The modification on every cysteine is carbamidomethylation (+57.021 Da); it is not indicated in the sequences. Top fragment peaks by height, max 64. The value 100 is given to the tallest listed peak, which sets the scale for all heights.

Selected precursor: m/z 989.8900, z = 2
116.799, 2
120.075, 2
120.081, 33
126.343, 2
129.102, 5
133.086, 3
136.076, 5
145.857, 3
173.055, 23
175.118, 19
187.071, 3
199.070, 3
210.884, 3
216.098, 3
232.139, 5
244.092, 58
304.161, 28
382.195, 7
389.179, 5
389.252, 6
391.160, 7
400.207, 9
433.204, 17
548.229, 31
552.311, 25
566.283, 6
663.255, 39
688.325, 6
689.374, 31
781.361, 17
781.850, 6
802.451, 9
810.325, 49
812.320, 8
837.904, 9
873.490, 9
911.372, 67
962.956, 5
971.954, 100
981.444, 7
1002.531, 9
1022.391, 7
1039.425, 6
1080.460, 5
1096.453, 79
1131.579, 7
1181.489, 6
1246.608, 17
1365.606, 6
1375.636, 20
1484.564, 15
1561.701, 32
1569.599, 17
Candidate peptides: {"AFCCAICGQTFDDEER": "99%"}
Chemical formula: C80H119N23O30S3
Calculated mass: 1977.7655 Da
Precursor error: -0.0 ppm
Matched intensity: 41%
Backbone bonds with an ion: 9 of 15
From protein: DNA-binding protein REPIN1 (REPIN1, Q9BWE0)
What each peak is:
imm(F)	120.08
y(1)	175.12
y(2)	304.16
y(3)	433.20
y(4)	548.23
y(5)	663.26
y(6)	810.33
y(7)	911.37
y(8)	1039.43
y(9)	1096.45

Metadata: Derived from Homo sapiens. Fragmented using HCD.